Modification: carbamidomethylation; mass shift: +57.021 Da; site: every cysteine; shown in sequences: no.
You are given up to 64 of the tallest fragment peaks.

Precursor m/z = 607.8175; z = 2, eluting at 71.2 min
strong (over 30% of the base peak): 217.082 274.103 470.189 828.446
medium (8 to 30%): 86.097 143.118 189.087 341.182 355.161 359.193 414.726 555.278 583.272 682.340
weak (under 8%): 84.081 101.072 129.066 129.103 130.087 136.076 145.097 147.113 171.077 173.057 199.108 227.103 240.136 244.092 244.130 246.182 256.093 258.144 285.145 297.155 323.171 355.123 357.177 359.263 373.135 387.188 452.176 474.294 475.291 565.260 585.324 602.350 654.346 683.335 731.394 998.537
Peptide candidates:
1) TDGIPEQDIVK (firm, 99%)
Mods: none; Calculated monoisotopic mass: 1213.6190 Da; Mass error: +1.2 ppm; Matched intensity: 81%; Bonds covered: 9 of 10; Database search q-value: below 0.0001; Protein match: Ribulose bisphosphate carboxylase/oxygenase activase, chloroplastic (RCAbeta, C6T859); Location: 327-337; Protein's organism: Glycine max; Measured neutral mass: 1213.620 Da; Stretches of unproven order: T1-D2
Identified fragments:
- 274.103: b(3)
- 828.446: y(7)
- 217.082: b(2)
- 470.189: PEQD internal
- 359.193: a(4)
- 86.097: imm(L/I)
- 583.272: PEQDI internal
- 355.161: PEQ internal
- 189.087: a(2)
- 414.726: y(7)²⁺
- 682.340: PEQDIV internal
- 602.350: y(5)
- 227.103: PE internal
- 147.113: y(1)
- 359.263: y(3)
- 474.294: y(4)
- 731.394: y(6)
- 357.177: QDI internal
- 256.093: b(3)-H2O
- 246.182: y(2)
- 199.108: PE-CO internal
- 387.188: b(4)
- 101.072: imm(Q)
- 244.092: QD internal
- 130.087: y(1)-NH3
- 373.135: EQD internal
- 129.103: y(1)-H2O
- 84.081: imm(K-NH3)
- 585.324: y(5)-NH3
- 355.123: EQD-H2O internal
- 173.057: DG internal

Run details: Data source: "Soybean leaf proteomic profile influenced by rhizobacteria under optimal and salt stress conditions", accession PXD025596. Sample source (organism): Glycine max. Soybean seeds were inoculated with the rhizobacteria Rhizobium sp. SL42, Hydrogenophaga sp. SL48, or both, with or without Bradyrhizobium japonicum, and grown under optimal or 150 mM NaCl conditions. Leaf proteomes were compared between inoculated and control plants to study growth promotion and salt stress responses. Sample conditions: material: leaf; setting: growth chamber, vermiculite; time: 28 days after planting. The protease used was trypsin. MS/MS acquired on Q Exactive HF.